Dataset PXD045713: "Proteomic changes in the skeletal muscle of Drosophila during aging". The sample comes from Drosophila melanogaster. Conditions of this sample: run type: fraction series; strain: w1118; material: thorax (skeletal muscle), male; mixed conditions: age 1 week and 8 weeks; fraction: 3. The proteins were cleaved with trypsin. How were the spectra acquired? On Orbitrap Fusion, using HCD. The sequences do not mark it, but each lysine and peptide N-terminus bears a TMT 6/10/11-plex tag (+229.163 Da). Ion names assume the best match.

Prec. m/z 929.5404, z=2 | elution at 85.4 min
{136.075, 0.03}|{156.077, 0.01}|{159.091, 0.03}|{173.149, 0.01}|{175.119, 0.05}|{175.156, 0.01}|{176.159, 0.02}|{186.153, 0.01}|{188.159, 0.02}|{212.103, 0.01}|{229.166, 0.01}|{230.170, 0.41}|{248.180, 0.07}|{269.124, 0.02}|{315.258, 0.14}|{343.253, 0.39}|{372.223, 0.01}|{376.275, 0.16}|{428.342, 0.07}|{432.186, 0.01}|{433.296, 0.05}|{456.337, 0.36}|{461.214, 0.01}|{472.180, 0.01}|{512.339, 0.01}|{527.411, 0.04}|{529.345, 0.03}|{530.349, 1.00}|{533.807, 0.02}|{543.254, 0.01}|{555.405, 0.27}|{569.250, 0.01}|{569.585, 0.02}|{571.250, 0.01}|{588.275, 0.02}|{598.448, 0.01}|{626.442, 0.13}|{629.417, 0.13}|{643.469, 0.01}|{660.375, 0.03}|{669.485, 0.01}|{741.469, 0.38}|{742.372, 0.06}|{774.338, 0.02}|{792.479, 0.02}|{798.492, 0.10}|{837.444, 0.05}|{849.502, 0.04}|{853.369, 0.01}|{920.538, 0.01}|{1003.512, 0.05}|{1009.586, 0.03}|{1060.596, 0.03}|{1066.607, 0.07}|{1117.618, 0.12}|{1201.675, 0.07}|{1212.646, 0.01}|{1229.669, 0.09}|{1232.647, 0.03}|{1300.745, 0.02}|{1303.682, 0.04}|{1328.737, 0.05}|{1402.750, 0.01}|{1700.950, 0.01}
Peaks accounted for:
| m/z | ion |
|---|---|
| 136.075 | imm. Y |
| 212.103 | internal PN |
| 230.170 | cleaved tag |
| 269.124 | internal GPN |
| 315.258 | a1 |
| 343.253 | b1 |
| 376.275 | y1 |
| 428.342 | a2 |
| 432.186 | internal PNGY |
| 433.296 | y2 |
| 456.337 | b2 |
| 512.339 | y3-H2O |
| 527.411 | a3 |
| 530.349 | y3 |
| 555.405 | b3 |
| 598.448 | a4 |
| 626.442 | b4 |
| 629.417 | y4 |
| 741.469 | b5 |
| 792.479 | y5 |
| 798.492 | b6 |
| 849.502 | y6 |
| 920.538 | p-H2O^2 |
| 1009.586 | b8 |
| 1060.596 | y8 |
| 1066.607 | b9 |
| 1117.618 | y9 |
| 1201.675 | a10 |
| 1212.646 | b10-NH3 |
| 1229.669 | b10 |
| 1232.647 | y10 |
| 1300.745 | a11 |
| 1303.682 | y11 |
| 1328.737 | b11 |
| 1402.750 | y12 |
Suggested sequence: LIVADGPNGYVPGK, 0.99
PTMs: only the fixed ones
Formula: C80[13C]8H142N18[15N]2O23
Calculated mass: 1857.0766 Da
Precursor mass error: -5.6 ppm
Cleavages seen: 12 of 13
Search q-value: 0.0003
Source protein: Spondin-1 (fat-spondin, Q7KN04)
Protein's organism: Drosophila melanogaster
Observed mass: 1857.066 Da
Stretches of unproven order: P7-N8